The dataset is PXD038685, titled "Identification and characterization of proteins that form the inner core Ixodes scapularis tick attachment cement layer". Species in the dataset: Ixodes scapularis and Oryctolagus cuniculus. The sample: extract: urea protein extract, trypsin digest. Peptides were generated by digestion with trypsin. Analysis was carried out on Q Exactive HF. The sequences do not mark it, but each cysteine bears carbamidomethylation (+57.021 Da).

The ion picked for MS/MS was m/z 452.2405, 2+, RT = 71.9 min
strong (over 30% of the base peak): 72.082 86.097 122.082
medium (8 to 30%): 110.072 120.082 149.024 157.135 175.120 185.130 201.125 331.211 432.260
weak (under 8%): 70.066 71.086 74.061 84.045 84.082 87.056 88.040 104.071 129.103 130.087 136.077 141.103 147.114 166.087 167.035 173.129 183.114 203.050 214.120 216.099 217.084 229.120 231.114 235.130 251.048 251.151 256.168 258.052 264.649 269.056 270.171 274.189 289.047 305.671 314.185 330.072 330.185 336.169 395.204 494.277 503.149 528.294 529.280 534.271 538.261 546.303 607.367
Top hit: (-17.03)-QFVNTGVR
Probability correct: 0.99
Modifications: cyclisation to pyroglutamate on the N-terminus
Elemental formula: C40H62N12O12
Monoisotopic mass: 902.4610 Da
Intensity explained: 29%
Residues the ladder does not order: Q1-V3
Ions assigned: immonium V = 72.08, y1 = 175.12, y3 = 331.21, immonium F = 120.08, y4 = 432.26, y5 = 546.30, a2 = 231.11, y5-NH3 = 529.28, y5-H2O = 528.29, y5-H2O^2+ = 264.65, immonium N = 87.06, y2 = 274.19, immonium T = 74.06, a1 = 84.05, a3 = 330.19, y3-NH3 = 314.19